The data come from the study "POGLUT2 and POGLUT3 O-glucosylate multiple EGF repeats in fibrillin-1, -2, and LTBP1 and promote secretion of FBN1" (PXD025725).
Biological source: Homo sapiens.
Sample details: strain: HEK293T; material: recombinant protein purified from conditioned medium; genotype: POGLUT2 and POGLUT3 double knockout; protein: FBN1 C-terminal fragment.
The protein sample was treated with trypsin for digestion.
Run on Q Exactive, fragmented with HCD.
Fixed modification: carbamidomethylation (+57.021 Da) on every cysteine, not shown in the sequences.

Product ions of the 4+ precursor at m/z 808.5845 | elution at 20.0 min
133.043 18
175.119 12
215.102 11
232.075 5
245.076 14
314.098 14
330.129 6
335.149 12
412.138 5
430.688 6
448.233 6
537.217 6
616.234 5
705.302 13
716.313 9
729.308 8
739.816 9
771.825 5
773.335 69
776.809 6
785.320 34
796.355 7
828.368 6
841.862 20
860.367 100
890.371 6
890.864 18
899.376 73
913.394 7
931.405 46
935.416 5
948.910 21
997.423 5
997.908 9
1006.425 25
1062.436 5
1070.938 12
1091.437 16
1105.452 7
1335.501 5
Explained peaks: 175.12 [y1 +R], 335.15 [y2 +C], 448.23 [y3 +L], 716.31 [y6 +NGN[-17.0265]], 773.34 [y7 +G], 860.37 [y8 +S], 430.69 [y8++], 931.41 [y9 +A], 1091.44 [y10 +C], 1335.50 [y12 +DE], 412.14 [b3 +CNH], 616.23 [b5 +GF], 729.31 [b6 +I], 705.30 [b12++], 785.32 [b13++ +C], 841.86 [b14++ +I], 899.38 [b15++ +D], 948.91 [b16++ +V], 1006.43 [b17++ +D], 1070.94 [b18++ +E], 913.39 [y9-H2O], 537.22 [y10-H2O++], 776.81 [b13-NH3++], 890.37 [b15-H2O++], 890.86 [b15-NH3++], 997.42 [b17-H2O++], 997.91 [b17-NH3++], 1062.44 [b18-NH3++], 133.04 [a1], 215.10 [DV internal], 232.08 [CA internal], 245.08 [DE internal], 330.13 [DVD internal]
Top candidate: CNHGFILSHNNDCIDVDECASGNGN[-17.0265]LCR
Certainty: 35%
Competing matches: CNHGFILSHNNDCIDVDECASGN[-17.0265]GNLCR (prob. 35%)
Neutral mass: 3230.309 Da